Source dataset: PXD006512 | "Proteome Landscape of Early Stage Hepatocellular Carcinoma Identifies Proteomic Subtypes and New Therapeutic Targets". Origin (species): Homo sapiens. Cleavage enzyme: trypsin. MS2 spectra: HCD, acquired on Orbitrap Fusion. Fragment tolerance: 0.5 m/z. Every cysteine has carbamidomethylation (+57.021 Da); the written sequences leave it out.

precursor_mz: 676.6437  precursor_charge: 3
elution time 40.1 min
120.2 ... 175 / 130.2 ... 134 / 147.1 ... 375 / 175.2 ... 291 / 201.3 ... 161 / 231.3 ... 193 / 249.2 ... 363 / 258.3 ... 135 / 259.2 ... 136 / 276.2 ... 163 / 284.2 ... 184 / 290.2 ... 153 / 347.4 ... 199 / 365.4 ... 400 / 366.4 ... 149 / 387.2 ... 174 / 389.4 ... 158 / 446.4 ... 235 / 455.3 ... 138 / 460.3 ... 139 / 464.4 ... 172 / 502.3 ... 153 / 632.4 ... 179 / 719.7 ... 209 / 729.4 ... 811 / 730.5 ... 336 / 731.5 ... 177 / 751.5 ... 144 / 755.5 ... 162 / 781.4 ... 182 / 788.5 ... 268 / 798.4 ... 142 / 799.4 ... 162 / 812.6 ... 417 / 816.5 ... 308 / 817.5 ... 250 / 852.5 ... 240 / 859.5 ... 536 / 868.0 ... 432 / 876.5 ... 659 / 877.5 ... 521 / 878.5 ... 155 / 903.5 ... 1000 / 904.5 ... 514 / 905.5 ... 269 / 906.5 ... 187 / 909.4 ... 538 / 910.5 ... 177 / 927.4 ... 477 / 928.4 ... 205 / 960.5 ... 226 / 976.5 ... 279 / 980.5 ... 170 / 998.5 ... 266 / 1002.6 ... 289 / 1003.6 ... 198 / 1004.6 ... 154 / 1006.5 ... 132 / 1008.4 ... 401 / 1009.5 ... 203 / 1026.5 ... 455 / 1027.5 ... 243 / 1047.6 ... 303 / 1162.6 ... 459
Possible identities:
  EFQDAGEQVVSSPADVAEK + a sodium ion in place of a proton (+21.982 Da) (site open) | 90%
Protein match: 3-hydroxyisobutyrate dehydrogenase, mitochondrial (HIBADH, P31937)
Residues: 77-95
Taxon: Homo sapiens
Precursor neutral mass: 2026.909 Da
Peak assignments: y1+ at 147.1 | y2+ at 276.2 | y3+ at 347.4 | y4+ at 446.4 | y6+ at 632.4 | y7+ at 729.4 | y7++ at 365.4 | y8+ at 816.5 | y9+ at 903.5 | y10+ at 1002.6 | y14++ at 719.7 | y16++ at 812.6 | y17++ at 876.5 | b8+ at 927.4 | b9+ at 1026.5 | b3-H2O+ at 387.2 | b7-H2O+ at 781.4 | b8-H2O+ at 909.4 | b9-H2O+ at 1008.4 | a2+ at 249.2 | b2-H2O+ or y2-NH3+ at 259.2 | b7+ or y8-NH3+ at 799.4 | imm(F) at 120.2 | y7+ 13C at 730.5 | y9+ 13C at 904.5 | b8-H2O+ 13C at 910.5 | b8+ 13C at 928.4 | y10+ 13C at 1003.6 | b9-H2O+ 13C at 1009.5 | b9+ 13C at 1027.5